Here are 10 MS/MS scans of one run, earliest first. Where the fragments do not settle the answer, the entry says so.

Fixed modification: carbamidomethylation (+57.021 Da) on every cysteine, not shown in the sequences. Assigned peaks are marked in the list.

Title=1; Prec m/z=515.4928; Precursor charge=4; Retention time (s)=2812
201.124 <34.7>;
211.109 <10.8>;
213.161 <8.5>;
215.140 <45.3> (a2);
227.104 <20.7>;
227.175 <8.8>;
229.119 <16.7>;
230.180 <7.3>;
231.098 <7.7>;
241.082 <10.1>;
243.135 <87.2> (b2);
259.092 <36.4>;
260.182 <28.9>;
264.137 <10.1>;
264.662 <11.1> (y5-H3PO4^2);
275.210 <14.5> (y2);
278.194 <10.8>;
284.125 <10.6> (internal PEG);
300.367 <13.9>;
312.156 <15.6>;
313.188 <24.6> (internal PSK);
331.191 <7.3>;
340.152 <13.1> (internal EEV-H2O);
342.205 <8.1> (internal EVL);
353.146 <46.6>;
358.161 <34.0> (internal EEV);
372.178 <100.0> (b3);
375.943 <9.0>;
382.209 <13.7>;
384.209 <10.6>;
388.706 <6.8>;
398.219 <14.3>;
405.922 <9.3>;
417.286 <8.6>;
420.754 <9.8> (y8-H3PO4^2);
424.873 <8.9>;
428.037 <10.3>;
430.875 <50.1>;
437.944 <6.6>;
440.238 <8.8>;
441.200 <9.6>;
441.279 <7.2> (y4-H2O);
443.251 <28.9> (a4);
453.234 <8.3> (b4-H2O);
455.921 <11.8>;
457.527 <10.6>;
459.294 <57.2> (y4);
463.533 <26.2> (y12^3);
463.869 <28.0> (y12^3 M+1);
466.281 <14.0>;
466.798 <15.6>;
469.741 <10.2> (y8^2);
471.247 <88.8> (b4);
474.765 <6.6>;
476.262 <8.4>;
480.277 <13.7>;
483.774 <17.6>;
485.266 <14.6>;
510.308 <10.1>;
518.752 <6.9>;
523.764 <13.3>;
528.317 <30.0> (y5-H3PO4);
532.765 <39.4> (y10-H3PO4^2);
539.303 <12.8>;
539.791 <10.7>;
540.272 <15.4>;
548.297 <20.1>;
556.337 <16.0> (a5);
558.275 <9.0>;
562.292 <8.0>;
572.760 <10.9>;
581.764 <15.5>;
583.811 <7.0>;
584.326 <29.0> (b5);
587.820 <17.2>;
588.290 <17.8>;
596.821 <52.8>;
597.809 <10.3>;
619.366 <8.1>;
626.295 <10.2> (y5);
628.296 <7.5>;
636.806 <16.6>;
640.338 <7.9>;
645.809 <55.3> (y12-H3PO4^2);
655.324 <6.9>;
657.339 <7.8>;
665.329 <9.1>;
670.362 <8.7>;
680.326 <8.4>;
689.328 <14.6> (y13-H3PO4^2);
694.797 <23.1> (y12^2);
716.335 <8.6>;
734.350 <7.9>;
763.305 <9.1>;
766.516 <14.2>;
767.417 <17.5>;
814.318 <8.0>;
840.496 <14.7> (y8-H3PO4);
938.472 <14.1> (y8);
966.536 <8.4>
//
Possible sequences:
* IEEVLSPEGS[Phospho]PSKS[Phospho]PSKK 0.98
Elemental formula: C82H141N21O36P2
Source protein: Gamma-adducin (ADD3, Q9UEY8)
Residues: 668-685
Observed mass: 2057.942 Da

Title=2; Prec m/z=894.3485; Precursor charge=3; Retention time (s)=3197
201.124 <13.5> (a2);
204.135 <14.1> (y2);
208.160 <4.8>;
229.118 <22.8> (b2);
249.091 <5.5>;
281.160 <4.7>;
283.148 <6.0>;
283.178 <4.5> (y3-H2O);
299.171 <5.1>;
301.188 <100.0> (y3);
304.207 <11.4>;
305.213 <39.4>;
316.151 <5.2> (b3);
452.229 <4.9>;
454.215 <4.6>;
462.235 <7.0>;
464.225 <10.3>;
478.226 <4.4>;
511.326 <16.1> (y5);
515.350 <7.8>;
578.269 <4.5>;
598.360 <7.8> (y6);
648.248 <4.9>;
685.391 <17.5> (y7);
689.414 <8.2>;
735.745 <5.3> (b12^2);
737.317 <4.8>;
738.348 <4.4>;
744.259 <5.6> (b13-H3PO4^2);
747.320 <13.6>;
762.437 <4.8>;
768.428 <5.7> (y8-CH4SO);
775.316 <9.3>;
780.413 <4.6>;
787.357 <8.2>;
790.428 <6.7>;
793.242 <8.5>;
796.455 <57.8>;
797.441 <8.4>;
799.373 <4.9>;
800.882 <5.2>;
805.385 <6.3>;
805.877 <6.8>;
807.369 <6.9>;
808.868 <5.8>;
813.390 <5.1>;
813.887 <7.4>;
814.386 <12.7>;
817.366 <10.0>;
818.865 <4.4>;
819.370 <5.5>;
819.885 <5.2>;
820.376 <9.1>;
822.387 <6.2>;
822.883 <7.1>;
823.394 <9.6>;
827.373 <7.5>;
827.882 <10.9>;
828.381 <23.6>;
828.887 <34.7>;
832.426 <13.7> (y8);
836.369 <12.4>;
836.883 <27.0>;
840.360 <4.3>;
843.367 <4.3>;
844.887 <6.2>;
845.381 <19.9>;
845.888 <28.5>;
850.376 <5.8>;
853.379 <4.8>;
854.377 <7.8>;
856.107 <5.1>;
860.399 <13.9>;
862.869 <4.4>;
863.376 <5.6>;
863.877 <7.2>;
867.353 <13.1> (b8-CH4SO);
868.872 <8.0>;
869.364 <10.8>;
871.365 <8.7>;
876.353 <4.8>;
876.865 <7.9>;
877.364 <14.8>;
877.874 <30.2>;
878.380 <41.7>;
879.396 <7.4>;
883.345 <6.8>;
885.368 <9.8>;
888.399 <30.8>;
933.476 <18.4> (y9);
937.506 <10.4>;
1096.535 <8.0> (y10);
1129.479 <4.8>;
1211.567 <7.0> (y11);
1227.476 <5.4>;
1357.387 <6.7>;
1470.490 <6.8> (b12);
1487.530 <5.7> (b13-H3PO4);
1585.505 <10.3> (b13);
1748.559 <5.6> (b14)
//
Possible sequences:
* LDSSEM[Oxidation]DHS[Phospho]ENEDYTM[Oxidation]SSPLPGK 0.55
* LDSS[Phospho]EM[Oxidation]DHSENEDYTM[Oxidation]SSPLPGK 0.40
The site of the modification is ambiguous.
Source protein: Sister chromatid cohesion protein PDS5 homolog B (PDS5B, Q9NTI5)
Residues: 1174-1196
Observed mass: 2680.024 Da

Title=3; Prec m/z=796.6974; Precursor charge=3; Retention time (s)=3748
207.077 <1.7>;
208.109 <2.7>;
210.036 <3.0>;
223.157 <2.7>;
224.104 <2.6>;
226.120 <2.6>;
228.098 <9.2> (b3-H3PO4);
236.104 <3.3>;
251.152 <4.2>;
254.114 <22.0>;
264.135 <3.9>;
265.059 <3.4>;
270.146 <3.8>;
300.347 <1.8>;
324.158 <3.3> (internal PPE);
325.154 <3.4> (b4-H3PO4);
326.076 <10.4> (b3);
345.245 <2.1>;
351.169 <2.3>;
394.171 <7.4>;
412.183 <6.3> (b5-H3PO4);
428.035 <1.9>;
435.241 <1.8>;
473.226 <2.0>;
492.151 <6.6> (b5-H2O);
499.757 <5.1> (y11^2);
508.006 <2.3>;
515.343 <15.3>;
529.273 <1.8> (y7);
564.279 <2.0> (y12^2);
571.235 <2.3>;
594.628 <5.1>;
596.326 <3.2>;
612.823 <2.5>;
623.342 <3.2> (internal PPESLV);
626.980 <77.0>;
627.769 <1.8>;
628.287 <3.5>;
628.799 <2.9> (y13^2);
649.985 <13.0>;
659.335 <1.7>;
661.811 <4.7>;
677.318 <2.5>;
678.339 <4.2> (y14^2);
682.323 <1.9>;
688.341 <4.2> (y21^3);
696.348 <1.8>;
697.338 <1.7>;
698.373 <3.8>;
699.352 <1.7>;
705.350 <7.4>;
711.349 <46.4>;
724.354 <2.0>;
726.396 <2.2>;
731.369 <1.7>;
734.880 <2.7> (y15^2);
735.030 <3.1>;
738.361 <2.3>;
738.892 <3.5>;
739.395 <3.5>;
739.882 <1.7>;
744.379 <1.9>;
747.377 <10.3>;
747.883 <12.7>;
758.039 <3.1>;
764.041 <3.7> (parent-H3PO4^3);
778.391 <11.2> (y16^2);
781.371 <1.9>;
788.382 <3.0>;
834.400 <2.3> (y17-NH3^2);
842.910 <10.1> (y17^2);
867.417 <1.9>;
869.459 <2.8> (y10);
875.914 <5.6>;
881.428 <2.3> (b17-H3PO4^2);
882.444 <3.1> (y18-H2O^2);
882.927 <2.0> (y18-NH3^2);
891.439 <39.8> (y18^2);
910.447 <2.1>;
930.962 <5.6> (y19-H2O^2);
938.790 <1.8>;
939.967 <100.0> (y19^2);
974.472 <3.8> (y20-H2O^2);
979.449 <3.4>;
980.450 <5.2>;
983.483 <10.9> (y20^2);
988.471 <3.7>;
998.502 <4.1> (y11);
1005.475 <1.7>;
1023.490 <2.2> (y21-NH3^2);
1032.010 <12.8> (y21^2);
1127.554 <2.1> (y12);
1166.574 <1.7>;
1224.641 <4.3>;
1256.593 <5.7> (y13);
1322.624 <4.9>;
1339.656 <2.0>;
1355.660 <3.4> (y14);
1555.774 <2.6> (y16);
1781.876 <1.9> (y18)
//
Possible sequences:
* S[Phospho]ASPSPPESLVEEERPSGPGGGGK 0.50
* SAS[Phospho]PSPPESLVEEERPSGPGGGGK 0.50
The site of the modification is ambiguous.
Source protein: Transducin-like enhancer protein 2 (TLE2, Q04725)
Residues: 191-214
Observed mass: 2387.070 Da

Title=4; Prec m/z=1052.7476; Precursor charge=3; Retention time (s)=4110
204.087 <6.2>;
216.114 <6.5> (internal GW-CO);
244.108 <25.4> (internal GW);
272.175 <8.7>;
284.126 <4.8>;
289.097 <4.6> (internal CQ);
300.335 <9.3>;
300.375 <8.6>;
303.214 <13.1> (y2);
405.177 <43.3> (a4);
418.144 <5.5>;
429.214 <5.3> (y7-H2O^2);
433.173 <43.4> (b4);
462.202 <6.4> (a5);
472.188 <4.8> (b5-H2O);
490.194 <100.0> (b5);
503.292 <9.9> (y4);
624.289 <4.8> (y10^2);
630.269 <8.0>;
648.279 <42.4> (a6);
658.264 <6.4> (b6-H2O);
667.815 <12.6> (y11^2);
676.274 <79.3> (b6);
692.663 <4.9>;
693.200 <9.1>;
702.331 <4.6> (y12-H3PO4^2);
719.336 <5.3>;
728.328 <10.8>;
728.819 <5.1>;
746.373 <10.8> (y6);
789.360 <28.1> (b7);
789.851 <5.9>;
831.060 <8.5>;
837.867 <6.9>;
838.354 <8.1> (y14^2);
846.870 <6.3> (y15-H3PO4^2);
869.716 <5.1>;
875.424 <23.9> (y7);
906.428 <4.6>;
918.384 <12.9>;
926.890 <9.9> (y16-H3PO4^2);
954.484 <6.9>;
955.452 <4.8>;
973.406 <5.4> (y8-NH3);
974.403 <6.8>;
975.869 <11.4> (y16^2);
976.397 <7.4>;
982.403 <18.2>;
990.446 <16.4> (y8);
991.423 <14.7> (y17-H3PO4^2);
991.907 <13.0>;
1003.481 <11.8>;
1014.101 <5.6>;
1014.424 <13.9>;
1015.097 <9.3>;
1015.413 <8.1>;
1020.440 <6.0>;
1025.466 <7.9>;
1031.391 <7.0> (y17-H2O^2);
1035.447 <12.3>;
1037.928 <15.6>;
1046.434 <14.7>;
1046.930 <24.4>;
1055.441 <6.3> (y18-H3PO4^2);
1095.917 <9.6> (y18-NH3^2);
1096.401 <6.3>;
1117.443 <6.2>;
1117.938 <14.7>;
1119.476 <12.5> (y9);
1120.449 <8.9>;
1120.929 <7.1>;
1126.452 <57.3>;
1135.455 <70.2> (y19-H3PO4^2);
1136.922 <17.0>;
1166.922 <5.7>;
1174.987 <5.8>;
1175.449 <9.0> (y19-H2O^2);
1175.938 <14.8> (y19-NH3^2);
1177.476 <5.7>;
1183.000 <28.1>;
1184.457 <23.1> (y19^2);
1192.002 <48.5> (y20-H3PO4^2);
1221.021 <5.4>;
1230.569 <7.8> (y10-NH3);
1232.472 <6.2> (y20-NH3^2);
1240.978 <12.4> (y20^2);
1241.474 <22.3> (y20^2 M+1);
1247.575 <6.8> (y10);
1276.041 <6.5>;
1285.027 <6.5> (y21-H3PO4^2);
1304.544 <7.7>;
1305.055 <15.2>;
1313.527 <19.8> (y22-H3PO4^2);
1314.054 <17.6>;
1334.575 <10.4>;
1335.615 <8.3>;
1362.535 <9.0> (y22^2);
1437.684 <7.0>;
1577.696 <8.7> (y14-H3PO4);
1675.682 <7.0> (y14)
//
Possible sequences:
* [Gln->pyro-Glu]-QTGYGWICQECDSSS[Phospho]SKEDENEAERK 0.65
* [Gln->pyro-Glu]-QTGYGWICQECDS[Phospho]SSSKEDENEAERK 0.15
* [Gln->pyro-Glu]-QTGYGWICQECDSS[Phospho]SSKEDENEAERK 0.10
* [Gln->pyro-Glu]-QTGYGWICQECDSSSS[Phospho]KEDENEAERK 0.05
The site of the modification is ambiguous.
Source protein: PHD finger protein 14 (PHF14, O94880)
Residues: 908-933
Observed mass: 3155.221 Da

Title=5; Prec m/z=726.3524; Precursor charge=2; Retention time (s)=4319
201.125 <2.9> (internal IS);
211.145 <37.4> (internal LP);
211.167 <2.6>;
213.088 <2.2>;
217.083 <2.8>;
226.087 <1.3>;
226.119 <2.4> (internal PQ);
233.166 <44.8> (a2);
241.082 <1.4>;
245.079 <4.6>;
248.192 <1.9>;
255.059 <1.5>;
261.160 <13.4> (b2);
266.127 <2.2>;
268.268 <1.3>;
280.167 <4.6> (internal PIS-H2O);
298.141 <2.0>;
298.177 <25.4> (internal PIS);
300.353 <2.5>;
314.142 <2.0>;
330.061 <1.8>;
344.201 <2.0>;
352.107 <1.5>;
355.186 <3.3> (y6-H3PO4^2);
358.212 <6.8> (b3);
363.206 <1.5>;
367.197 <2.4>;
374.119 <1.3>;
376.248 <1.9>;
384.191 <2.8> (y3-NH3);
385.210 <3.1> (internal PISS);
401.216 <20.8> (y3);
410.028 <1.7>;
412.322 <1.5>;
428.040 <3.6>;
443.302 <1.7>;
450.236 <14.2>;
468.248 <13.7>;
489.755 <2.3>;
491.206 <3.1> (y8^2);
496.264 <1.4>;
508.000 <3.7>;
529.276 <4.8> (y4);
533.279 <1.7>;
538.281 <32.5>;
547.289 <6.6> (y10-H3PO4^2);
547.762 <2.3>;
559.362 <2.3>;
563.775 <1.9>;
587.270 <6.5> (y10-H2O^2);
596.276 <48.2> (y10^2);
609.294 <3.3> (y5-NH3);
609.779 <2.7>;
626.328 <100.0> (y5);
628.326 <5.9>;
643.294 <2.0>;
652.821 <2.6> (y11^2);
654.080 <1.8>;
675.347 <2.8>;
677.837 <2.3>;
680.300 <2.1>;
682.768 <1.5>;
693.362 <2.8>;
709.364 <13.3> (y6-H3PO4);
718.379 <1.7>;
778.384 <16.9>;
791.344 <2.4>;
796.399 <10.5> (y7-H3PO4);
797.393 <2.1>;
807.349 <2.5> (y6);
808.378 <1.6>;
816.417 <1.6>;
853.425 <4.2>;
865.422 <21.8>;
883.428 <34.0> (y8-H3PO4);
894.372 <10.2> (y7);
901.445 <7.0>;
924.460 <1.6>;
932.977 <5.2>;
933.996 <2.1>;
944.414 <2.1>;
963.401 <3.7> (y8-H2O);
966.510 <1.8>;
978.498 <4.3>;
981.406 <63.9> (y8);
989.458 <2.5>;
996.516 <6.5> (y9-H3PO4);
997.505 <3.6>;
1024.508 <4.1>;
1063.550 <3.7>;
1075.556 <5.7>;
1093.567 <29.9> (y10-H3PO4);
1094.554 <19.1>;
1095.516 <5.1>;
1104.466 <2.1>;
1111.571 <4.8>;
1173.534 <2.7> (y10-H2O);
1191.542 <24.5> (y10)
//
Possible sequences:
* FLPISST[Phospho]PQPER 0.99
Elemental formula: C62H99N16O22P
Source protein: Protein spire homolog 1 (SPIRE1, Q08AE8)
Residues: 503-514
Observed mass: 1450.690 Da

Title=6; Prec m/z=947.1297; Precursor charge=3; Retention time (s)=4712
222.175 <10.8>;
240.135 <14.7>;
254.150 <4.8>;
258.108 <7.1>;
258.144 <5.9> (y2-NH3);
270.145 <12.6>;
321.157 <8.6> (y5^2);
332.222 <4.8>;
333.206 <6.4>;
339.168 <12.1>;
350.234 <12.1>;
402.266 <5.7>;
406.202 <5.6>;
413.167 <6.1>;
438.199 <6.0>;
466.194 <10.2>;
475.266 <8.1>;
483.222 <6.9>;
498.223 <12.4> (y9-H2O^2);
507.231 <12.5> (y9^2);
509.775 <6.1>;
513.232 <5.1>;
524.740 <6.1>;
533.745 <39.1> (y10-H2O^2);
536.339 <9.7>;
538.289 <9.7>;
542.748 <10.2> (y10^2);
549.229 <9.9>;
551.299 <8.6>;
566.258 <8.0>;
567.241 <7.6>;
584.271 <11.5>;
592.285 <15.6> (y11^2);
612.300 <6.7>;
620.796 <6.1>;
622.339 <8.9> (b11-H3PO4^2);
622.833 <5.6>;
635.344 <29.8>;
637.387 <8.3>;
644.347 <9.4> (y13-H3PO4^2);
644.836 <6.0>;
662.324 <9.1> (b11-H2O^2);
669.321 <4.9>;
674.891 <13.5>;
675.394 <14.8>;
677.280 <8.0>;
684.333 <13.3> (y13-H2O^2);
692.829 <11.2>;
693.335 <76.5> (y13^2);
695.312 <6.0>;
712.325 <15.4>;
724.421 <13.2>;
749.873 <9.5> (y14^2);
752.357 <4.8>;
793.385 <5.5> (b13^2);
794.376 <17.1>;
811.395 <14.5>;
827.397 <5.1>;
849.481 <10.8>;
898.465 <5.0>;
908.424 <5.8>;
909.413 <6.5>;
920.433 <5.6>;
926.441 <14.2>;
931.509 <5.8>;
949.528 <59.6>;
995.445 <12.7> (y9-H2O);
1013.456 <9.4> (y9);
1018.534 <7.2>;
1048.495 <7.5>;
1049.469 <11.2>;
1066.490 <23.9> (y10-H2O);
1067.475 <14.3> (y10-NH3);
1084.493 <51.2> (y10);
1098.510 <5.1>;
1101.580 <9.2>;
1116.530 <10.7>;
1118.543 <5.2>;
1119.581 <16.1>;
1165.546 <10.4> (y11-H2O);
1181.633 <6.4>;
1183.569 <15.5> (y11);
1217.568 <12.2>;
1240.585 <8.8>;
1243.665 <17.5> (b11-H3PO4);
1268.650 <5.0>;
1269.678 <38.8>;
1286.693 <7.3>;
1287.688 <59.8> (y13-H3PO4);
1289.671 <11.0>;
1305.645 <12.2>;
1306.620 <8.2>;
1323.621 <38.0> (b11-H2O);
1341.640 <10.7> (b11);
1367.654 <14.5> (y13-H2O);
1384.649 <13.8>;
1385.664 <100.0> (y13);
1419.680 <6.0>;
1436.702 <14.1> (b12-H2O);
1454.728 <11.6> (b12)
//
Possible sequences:
* T[Phospho]ALPLHLMQQQIMAVAGLDSS[Phospho]KAQK 0.50
* T[Phospho]ALPLHLMQQQIMAVAGLDS[Phospho]SKAQK 0.40
The site of the modification is ambiguous.
Source protein: Voltage-dependent L-type calcium channel subunit alpha-1D (CACNA1D, Q01668)
Residues: 1947-1971
Observed mass: 2838.367 Da

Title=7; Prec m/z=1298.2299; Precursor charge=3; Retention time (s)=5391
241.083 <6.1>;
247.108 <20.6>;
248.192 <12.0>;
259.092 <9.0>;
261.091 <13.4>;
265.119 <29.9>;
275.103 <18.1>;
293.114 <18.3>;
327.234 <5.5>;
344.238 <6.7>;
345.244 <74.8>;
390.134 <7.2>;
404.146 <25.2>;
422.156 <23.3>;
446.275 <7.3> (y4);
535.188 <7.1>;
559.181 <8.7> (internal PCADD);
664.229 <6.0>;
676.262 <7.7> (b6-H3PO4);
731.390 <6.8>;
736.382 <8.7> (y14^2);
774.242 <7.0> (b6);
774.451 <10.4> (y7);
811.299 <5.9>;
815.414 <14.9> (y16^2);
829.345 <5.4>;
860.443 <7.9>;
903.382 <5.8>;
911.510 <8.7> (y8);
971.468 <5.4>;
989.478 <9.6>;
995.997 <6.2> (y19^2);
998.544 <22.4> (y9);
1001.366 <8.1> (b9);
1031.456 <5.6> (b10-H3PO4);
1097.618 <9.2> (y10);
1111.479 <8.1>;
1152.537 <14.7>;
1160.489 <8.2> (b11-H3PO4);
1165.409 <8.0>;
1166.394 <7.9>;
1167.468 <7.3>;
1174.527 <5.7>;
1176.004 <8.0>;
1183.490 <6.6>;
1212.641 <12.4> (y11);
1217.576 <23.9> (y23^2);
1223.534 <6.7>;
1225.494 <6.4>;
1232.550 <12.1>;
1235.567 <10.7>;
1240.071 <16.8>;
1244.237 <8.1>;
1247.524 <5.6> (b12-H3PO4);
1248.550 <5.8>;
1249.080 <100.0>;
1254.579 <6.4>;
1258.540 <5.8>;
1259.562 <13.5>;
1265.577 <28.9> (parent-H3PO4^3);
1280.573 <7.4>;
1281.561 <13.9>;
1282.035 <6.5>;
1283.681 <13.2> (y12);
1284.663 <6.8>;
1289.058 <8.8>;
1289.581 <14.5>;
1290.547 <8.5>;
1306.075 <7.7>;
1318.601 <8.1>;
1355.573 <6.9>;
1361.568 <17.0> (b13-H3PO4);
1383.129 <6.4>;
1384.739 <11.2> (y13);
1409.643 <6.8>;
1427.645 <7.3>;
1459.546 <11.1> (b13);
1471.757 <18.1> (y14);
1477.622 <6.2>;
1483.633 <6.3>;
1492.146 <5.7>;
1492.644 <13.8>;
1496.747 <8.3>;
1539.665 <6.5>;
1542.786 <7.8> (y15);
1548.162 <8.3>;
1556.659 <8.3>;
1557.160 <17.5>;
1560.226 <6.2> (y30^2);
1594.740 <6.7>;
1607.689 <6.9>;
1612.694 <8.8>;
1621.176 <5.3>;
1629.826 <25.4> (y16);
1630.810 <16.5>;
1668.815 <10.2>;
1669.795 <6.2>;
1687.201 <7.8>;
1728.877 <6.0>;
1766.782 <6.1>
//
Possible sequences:
* KS[Phospho]M[Oxidation]SEDGGLQESNPCADDFVSASTADVSHTNLGTIR 0.50
* KSM[Oxidation]S[Phospho]EDGGLQESNPCADDFVSASTADVSHTNLGTIR 0.45
The site of the modification is ambiguous.
Source protein: Late secretory pathway protein AVL9 homolog (AVL9, Q8NBF6)
Residues: 243-278
Observed mass: 3891.668 Da

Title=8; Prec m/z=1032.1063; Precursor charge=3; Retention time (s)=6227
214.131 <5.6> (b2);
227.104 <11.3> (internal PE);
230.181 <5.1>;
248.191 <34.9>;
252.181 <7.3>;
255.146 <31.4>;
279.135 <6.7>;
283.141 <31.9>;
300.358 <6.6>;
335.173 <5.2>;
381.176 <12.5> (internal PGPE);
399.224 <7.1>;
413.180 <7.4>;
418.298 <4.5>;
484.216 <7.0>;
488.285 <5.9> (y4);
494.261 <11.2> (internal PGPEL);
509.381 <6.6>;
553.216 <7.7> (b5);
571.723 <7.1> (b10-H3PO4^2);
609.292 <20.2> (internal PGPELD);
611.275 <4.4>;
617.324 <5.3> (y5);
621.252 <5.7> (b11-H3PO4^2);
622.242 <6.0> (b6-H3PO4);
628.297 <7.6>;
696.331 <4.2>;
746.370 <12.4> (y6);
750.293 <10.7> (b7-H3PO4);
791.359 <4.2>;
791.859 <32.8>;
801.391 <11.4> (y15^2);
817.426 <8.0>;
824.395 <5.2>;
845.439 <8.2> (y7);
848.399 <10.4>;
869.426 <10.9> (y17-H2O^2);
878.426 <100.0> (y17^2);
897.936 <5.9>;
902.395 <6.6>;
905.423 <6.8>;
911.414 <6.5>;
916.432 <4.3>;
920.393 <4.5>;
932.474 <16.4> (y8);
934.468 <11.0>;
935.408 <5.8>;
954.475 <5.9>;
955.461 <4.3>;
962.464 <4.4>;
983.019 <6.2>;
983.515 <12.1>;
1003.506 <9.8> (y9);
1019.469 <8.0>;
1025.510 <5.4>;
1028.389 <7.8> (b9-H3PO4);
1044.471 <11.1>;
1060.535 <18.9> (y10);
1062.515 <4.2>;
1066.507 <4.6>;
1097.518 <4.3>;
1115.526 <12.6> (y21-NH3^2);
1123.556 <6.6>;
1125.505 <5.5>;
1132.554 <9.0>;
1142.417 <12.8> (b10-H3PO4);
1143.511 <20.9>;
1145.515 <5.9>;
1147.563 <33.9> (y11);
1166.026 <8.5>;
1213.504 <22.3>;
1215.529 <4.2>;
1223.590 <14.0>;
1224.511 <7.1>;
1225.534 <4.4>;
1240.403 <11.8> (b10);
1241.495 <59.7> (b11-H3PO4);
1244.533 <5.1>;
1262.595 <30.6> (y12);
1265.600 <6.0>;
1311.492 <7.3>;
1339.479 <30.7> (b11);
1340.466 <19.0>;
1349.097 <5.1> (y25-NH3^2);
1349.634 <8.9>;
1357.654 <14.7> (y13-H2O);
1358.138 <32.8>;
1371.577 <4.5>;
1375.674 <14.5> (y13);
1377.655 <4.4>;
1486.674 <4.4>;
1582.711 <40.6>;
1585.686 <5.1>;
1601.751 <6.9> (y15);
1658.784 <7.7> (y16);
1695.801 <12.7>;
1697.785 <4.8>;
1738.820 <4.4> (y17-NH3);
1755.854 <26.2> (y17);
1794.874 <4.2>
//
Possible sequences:
* RGS[Phospho]TAS[Phospho]QYDNVPGPELDSGASVEEALER 0.70
* RGST[Phospho]AS[Phospho]QYDNVPGPELDSGASVEEALER 0.20
The site of the modification is ambiguous.
Source protein: USP6 N-terminal-like protein (USP6NL, Q92738)
Residues: 544-571
Observed mass: 3093.297 Da

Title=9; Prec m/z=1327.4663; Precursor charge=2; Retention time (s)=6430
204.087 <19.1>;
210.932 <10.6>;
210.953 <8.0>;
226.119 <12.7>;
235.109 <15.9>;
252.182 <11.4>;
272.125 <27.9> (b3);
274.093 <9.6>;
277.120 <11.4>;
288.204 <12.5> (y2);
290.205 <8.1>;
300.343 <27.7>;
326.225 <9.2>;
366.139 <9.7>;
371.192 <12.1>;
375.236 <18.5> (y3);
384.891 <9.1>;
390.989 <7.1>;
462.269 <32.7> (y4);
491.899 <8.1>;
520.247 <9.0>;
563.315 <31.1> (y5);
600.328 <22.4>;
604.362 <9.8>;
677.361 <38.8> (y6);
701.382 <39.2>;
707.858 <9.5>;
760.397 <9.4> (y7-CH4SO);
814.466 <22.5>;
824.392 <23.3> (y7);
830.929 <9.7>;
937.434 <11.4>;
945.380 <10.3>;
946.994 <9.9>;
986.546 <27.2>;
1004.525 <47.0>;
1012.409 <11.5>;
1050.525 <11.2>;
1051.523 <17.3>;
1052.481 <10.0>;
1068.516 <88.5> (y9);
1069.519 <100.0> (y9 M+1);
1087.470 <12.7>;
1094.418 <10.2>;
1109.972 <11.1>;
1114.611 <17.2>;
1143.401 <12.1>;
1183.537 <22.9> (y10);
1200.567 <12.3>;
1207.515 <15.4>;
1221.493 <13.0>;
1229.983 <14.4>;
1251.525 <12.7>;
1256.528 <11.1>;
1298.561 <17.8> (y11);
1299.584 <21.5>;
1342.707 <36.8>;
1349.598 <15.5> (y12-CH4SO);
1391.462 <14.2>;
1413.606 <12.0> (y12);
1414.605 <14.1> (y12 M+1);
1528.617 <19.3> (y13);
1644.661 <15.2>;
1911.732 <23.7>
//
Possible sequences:
* GVDFES[Phospho]S[Phospho]EDDDDDPFM[Oxidation]NTSSLR 0.99
Elemental formula: C101H150N26O52P2S
Source protein: Double-strand break repair protein MRE11 (MRE11, P49959)
Residues: 683-704
Observed mass: 2652.918 Da

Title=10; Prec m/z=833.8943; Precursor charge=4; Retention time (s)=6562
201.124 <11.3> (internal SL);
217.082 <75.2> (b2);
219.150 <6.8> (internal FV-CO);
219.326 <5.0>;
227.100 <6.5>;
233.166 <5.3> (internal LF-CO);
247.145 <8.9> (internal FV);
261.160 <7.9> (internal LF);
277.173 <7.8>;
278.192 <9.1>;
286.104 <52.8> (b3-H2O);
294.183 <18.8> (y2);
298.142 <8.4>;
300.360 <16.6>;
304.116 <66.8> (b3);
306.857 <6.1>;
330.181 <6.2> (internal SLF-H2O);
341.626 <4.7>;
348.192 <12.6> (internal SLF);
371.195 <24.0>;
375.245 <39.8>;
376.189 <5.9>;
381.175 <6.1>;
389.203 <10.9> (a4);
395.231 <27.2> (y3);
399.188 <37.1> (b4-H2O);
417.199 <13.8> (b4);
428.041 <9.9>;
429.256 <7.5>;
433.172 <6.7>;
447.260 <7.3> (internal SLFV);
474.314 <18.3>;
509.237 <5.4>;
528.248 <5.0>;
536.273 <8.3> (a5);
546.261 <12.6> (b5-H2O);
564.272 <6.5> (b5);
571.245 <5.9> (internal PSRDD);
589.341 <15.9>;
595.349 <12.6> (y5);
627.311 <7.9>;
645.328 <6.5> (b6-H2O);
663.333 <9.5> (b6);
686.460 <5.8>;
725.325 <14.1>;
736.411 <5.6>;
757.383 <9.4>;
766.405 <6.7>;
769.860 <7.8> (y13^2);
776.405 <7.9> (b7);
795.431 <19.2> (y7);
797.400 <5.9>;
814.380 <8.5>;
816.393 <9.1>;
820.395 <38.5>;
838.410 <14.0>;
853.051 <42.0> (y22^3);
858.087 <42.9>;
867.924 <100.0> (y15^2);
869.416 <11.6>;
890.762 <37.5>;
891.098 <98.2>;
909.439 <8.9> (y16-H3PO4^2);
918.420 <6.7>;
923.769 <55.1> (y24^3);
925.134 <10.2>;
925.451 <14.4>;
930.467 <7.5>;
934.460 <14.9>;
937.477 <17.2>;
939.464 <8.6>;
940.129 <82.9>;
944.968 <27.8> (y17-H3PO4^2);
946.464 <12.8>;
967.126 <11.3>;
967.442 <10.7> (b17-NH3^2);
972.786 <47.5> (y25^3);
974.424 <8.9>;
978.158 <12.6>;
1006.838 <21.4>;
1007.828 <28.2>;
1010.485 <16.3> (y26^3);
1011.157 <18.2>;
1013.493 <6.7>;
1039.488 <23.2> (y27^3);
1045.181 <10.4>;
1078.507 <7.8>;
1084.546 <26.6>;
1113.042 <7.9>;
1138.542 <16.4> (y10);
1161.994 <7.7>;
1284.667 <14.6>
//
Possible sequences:
* TDSLFVLPSRDDAT[Phospho]PVRDEPMDAESITFK 0.90
* TDSLFVLPS[Phospho]RDDATPVRDEPMDAESITFK 0.05
The site of the modification is ambiguous.
Elemental formula: C141H223N36O53PS
Source protein: E3 ubiquitin-protein ligase RBBP6 (RBBP6, Q7Z6E9)
Residues: 971-999
Observed mass: 3331.548 Da

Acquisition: The sample is from Homo sapiens. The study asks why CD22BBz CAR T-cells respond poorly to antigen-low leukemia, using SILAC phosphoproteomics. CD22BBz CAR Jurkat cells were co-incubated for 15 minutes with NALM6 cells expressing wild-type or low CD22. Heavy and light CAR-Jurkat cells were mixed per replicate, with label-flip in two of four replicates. Experimental condition: strain: Jurkat (CD22BBz CAR clone) co-incubated with NALM6; material: cells; time: 15 min co-incubation; extract: phosphopeptides (TiO2 and Fe-NTA enrichment); fraction: high pH fraction 11. Proteolytic enzyme: trypsin. Instrument: Q Exactive HF-X (fragmentation by HCD).